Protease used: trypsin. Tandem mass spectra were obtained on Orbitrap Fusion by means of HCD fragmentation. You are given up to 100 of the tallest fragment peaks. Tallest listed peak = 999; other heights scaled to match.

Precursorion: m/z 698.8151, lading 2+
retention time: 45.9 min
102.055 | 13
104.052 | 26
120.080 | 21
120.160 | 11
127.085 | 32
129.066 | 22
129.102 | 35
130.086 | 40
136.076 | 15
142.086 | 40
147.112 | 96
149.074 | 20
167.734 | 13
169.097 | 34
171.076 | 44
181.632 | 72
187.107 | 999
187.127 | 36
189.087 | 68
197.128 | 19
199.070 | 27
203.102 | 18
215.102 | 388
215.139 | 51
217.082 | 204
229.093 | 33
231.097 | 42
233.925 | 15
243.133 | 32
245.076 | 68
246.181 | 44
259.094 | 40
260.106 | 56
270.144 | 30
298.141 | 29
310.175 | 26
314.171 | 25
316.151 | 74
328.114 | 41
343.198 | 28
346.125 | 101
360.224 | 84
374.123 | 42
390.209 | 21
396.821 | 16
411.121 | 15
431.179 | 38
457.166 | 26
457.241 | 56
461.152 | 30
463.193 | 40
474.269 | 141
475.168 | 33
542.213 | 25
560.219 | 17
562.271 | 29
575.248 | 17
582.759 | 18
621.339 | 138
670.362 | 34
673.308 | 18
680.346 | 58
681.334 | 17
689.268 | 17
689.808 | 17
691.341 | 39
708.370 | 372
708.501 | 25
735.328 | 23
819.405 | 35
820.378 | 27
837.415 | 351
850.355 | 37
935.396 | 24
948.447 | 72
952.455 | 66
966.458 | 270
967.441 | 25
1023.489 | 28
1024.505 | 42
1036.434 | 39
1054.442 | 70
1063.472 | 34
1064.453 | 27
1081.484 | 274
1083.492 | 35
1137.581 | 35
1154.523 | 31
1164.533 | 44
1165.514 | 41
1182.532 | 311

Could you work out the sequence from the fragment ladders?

Precursor at m/z 698.8151 and 2+, hence neutral mass 1395.616 Da.

Beginning at water plus a proton (19.018), read the y ions from the C-terminus:
y1 147.112: +128.094 = K
y2 246.181: +99.069 = V
y3 360.224: +114.043 = N
y4 474.269: +114.045 = N
y5 621.339: +147.070 = F
y6 708.370: +87.031 = S
y7 837.415: +129.045 = E
y8 966.458: +129.043 = E
y9 1081.484: +115.026 = D
y10 1182.532: +101.048 = T
End of the y ladder to MH+: 214.09 = possibly D + V (order not shown)

The b series is read from the N-terminus and starts from a proton (1.007):
b2 215.102: +214.095 = possibly D + V (order not shown)
b3 316.151: +101.049 = T
b4 431.179: +115.028 = D
b5 560.219: +129.040 = E
b6 689.268: +129.049 = E

The steps fix (214.095 Da)TDEESFNNVK, where a mass stands for residues that they leave open.

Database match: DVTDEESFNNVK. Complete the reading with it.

DV weighs 214.095, for the gap of 214.095.
Calculated mass 1395.615 Da; observed 1395.616 Da.

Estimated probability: 0.99
Peak annotations:
ion	m/z
imm E	102.055
imm F	120.080
y1-H2O+	129.102
y1-NH3+	130.086
y1+	147.112
a2+	187.107
internal-TD-CO	189.087
internal-TD-H2O	199.070
b2+	215.102
internal-TD	217.082
internal-NN	229.093
internal-EE-CO	231.097
internal-DE	245.076
y2+	246.181
internal-EE	259.094
b3-H2O+	298.141
b3+	316.151
internal-TDE-H2O	328.114
y3-NH3+	343.198
internal-TDE	346.125
y3+	360.224
internal-DEE	374.123
b4+	431.179
y4-NH3+	457.241
internal-DEES	461.152
internal-SFNN	463.193
y4+	474.269
internal-TDEE	475.168
b5-H2O+	542.213
b5+	560.219
y10-H2O++	582.759
y5+	621.339
b6+	689.268
parent-H2O++	689.808
y6-NH3+	691.341
y6+	708.370
y7-H2O+	819.405
y7-NH3+	820.378
y7+	837.415
y8-H2O+	948.447
y8+	966.458
y9-H2O+	1063.472
y9-NH3+	1064.453
y9+	1081.484
y10-H2O+	1164.533
y10-NH3+	1165.514
y10+	1182.532